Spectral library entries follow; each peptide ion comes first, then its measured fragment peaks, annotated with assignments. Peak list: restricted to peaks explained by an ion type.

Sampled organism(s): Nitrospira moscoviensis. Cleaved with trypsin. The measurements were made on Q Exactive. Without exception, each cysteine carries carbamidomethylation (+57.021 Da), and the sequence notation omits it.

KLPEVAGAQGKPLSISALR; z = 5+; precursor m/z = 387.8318
158.091 12 y1-NH3
175.118 40 y1
200.101 14 internal AGA
223.639 7 y4^2
224.174 6 b2-H2O
242.185 8 b2
271.176 17 y2-NH3
288.201 33 y2
298.174 7 internal PLS
326.169 25 internal PEV
359.238 43 y3
397.203 9 internal PEVA
446.270 100 y4
451.252 8 b4-NH3
468.282 25 b4
550.325 8 b5-NH3
559.354 7 y5
567.346 15 b5
646.386 12 y6
856.520 27 y8
Match probability: 99%

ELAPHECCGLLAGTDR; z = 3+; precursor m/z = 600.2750
133.042 7 C(cam) immonium
157.133 9 internal LA-CO
158.092 10 y1-NH3
175.118 55 y1
185.128 6 internal LA
215.138 35 a2
225.123 8 b2-H2O
235.119 14 internal PH
243.133 10 b2
273.117 7 y2-NH3
296.159 7 b3-H2O
364.162 6 internal PHE
448.213 53 y4
519.250 100 y5
530.273 8 b5-H2O
632.334 61 y6
659.317 10 b6-H2O
694.805 7 y12^2
741.246 9 internal PHECCG
745.423 6 y7
802.445 9 y8
819.341 7 b7-H2O
1036.387 26 b9-H2O
1054.404 10 b9
1122.488 8 y10
1149.475 11 b10-H2O
1167.491 8 b10
1251.548 7 y11
Match probability: 99%